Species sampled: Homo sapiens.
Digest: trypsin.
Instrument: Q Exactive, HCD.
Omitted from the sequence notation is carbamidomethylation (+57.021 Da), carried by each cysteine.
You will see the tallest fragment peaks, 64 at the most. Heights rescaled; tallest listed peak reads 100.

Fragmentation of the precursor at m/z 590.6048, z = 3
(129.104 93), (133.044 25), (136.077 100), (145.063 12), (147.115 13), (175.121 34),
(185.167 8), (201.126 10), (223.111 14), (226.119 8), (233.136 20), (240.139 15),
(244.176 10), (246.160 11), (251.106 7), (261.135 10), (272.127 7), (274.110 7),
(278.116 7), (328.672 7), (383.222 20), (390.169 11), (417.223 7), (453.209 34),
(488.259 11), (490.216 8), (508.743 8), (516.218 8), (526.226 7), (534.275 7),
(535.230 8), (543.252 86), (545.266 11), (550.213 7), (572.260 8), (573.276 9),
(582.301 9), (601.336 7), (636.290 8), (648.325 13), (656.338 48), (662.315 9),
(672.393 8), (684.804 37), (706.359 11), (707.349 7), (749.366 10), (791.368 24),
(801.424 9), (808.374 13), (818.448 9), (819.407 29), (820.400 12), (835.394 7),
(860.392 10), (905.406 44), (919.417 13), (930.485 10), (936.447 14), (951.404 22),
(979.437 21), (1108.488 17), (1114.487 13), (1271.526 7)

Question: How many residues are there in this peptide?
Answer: A total of 14 residues.

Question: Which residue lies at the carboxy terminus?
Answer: Arginine [R].

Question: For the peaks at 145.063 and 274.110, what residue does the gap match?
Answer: The gap equals 129.047 and corresponds to glutamate (E), which has a residue mass of 129.043.

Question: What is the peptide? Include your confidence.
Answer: SGEKPYECYICHAR
Match probability: 99%

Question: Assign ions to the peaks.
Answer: immonium Y (136.077); y4+ (543.252); y5+ (656.338); y10++ (684.804); y1+ (175.121); y6+ (819.407); immonium C(cam) (133.044); b7+ (791.368); b8+ (951.404); y7+ (979.437); y3+ (383.222); y8+ (1108.488); b9+ (1114.487); b2+ (145.063); internal PYE (390.169); y2+ (246.160); b6+ (662.315); y7++ (490.216); b3+ (274.110); y4++ (272.127); y5++ (328.672); y4-NH3+ (526.226); y9+ (1271.526)

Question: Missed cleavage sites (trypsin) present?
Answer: Zero.

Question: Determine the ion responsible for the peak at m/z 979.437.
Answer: Ion y7+ is the peak at m/z 979.437: the last 7 residues (CYICHAR), charge 1+.

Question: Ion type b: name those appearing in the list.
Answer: b2, b3, b6, b7, b8 and b9.

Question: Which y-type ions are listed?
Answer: y1, y2, y3, y4, y5, y6, y7, y8, y9 and y10.